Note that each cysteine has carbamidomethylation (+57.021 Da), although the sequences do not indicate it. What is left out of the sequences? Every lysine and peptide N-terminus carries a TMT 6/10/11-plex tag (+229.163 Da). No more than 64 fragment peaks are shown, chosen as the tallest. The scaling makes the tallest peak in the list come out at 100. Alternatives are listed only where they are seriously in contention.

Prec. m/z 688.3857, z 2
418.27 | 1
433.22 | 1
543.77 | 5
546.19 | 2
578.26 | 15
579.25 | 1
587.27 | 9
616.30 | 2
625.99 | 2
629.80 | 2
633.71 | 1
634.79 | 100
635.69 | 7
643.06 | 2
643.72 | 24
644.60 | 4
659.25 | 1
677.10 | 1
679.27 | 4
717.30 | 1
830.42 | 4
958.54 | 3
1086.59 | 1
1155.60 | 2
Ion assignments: 418.27 [y4], 616.30 [b4], 717.30 [b5 +T], 830.42 [b6 +L], 958.54 [b7 +Q], 1086.59 [b8 +Q], 1155.60 [b9-H2O], 679.27 [p-H2O(2+)]
Candidate: IDSATLQQSIA, probable
Modified residues: only the fixed ones
Formula: C56[13C]4H103N14[15N]O21
Intensity explained: 10%
Bonds covered: 5 of 10
Protein match: 60S ribosomal protein L10a (PAPYR_5675, A0ABQ8UKK6)
Precursor neutral mass: 1374.757 Da

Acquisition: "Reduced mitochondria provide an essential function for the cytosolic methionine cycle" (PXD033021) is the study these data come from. The sample is from Paratrimastix pyriformis. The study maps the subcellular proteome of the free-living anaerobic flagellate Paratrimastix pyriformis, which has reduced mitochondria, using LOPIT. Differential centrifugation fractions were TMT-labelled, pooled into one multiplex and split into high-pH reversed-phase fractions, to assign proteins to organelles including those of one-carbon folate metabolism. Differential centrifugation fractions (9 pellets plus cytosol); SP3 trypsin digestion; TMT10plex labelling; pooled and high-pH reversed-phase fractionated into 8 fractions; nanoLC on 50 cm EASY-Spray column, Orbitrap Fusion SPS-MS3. The sample: material: cells; tmt channels: differential centrifugation subcellular fractions (LOPIT). The proteins had been digested by trypsin. Fragment spectra were generated by CID and measured on Orbitrap Fusion. MS2 resolution: low (0.5 m/z tolerance).